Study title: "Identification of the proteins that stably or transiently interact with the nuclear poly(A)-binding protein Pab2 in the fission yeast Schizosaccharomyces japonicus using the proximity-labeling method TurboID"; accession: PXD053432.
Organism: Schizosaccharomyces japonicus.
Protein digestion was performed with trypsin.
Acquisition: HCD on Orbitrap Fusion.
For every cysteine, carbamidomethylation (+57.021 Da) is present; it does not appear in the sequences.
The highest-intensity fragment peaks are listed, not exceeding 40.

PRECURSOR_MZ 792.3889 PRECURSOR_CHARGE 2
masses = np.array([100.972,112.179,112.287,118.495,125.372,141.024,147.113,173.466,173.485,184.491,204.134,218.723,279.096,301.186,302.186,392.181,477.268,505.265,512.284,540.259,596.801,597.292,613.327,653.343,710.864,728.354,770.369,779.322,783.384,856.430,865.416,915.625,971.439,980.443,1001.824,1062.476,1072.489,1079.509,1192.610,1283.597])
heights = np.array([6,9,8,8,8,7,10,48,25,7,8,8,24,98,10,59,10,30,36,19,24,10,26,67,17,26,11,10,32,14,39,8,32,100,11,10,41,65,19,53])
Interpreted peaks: 147.11 [y1] | 204.13 [y2] | 301.19 [y3] | 512.28 [y5] | 613.33 [y6] | 728.35 [y7] | 865.42 [y8] | 980.44 [y9] | 1079.51 [y10] | 540.26 [y10^2] | 1192.61 [y11] | 596.80 [y11^2] | 653.34 [y12^2] | 710.86 [y13^2] | 279.10 [b2] | 392.18 [b3] | 505.27 [b4] | 856.43 [b7] | 971.44 [b8] | 1072.49 [b9] | 1283.60 [b11] | 1062.48 [y10-17] | 477.27 [a4] | 783.38 [p-18^2]
Best match: YDLLVDHDTPNPGK [near certain]
Mods: none; Elemental formula: C70H106N18O24; Calculated monoisotopic mass: 1582.7627 Da; Precursor error: +0.3 ppm; Matched intensity: 81%; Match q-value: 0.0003; Protein match: Phosphotransferase (hxk2, B6K6Z4); Location: 266-279; Neutral mass: 1582.763 Da